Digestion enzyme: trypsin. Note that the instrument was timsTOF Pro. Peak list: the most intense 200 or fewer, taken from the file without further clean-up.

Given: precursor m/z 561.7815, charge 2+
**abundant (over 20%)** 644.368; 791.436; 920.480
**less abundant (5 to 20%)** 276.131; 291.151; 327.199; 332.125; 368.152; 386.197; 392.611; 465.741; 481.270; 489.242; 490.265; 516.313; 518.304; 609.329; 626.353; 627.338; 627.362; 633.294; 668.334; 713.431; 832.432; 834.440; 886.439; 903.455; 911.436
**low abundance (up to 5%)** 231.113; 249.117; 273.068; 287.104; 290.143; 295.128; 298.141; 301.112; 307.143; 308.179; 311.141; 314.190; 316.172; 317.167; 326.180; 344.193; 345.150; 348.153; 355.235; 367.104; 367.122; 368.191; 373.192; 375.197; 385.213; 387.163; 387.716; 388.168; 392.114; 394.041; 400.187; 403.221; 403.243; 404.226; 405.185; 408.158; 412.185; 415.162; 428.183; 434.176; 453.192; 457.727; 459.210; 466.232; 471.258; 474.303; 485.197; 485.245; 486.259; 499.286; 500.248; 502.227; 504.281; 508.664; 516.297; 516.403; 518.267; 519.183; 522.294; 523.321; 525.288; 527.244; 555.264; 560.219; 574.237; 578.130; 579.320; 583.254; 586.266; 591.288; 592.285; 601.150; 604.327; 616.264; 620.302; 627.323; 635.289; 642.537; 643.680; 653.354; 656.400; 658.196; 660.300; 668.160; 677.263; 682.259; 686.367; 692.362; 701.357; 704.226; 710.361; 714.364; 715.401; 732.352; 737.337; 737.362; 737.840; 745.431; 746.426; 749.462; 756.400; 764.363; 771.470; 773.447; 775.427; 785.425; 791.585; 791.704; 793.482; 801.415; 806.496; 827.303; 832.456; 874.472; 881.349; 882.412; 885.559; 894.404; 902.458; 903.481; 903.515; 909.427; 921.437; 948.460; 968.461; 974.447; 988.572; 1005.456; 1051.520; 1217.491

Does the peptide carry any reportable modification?
No, there is none to report.

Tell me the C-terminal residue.
R (arginine).

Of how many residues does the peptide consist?
It has 9 residues.

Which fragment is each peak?
290.143	y2 +DR
403.221	y3 +I
516.313	y4 +I
644.368	y5 +Q
791.436	y6 +F
920.480	y7 +E
1051.520	y8 +M
332.125	b3 +AME
385.213	y3-18
386.197	y3-17
499.286	y4-17
626.353	y5-18
627.338	y5-17
902.458	y7-18
903.455	y7-17
276.131	int. FQ
355.235	int. QII
408.158	int. MEF
627.362	y5-18 isotope

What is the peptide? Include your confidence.
#1 AMEFQIIDR 99%

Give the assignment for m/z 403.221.
That peak, m/z 403.221, is y3: the last 3 residues (IDR), charge 1+.